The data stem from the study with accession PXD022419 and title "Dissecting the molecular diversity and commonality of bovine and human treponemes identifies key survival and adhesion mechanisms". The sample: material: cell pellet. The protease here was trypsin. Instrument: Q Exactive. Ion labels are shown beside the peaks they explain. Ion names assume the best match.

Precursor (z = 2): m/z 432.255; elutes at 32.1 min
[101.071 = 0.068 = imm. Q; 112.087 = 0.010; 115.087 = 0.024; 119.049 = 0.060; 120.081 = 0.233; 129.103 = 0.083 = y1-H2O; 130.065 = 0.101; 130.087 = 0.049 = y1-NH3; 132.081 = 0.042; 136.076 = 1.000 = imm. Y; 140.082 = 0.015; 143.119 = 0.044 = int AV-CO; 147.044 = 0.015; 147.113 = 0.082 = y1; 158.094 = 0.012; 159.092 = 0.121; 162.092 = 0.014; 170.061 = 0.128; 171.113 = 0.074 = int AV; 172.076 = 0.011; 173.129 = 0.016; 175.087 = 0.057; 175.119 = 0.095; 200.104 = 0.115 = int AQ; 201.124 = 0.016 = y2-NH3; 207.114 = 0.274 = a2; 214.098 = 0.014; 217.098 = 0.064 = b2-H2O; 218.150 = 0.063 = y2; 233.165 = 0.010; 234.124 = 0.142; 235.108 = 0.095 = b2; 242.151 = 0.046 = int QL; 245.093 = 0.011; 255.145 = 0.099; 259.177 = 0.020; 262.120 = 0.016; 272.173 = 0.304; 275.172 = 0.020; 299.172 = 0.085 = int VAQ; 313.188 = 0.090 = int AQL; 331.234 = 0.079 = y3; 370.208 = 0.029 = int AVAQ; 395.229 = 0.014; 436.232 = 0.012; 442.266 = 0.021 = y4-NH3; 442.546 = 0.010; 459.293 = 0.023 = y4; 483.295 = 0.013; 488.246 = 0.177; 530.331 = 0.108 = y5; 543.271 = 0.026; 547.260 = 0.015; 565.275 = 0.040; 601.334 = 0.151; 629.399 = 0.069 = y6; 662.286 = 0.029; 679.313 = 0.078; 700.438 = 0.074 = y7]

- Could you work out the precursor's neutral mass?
  (m/z − 1.00728) × 2 = 862.495 Da.

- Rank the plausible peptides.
  1) YAVAQLAK, probability 99%

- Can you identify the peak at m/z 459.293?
  The identity of the m/z 459.293 peak is y4: the last 4 residues (QLAK), charge 1+.